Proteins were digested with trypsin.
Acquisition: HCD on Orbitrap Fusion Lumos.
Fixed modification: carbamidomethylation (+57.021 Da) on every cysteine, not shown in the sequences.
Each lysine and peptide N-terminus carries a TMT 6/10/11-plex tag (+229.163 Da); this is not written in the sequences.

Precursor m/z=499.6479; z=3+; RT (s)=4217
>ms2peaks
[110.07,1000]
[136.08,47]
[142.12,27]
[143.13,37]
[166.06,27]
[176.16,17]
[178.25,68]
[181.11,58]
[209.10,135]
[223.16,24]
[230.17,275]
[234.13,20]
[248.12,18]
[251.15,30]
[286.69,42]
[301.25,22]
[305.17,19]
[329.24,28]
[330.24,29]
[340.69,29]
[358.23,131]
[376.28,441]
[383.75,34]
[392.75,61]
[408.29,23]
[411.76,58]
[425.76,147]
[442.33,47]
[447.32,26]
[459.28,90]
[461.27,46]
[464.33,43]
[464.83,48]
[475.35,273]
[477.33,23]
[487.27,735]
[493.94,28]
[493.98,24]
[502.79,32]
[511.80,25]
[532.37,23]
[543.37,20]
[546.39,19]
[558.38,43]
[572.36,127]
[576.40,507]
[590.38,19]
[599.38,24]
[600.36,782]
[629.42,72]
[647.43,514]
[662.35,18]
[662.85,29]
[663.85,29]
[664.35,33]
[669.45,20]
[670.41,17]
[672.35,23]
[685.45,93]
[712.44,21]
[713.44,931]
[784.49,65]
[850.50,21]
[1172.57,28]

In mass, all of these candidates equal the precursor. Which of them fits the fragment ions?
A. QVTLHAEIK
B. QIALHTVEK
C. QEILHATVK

The peptide is QEILHATVK (C). Matching b and y ions: 2 for A, 2 for B and 14 for C.

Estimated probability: 0.99
Ions assigned: y_1 at 376.28, y_2 at 475.35, y_3 at 576.40, y_4 at 647.43, y_5 at 784.49, y_5²⁺ at 392.75, b_1 at 358.23, b_2 at 487.27, b_3 at 600.36, b_4 at 713.44, b_5 at 850.50, b_5²⁺ at 425.76, b_6²⁺ at 461.27, b_7²⁺ at 511.80, y_3-H2O at 558.38, y_4-H2O at 629.42, y_5-H2O²⁺ at 383.75, b_7-H2O²⁺ at 502.79, a_1 at 330.24, a_2 at 459.28, a_3 at 572.36, a_4 at 685.45, internal-HA-CO at 181.11, internal-HA at 209.10, internal-LH-CO at 223.16, internal-LH at 251.15, immonium H at 110.07, cleaved tag at 230.17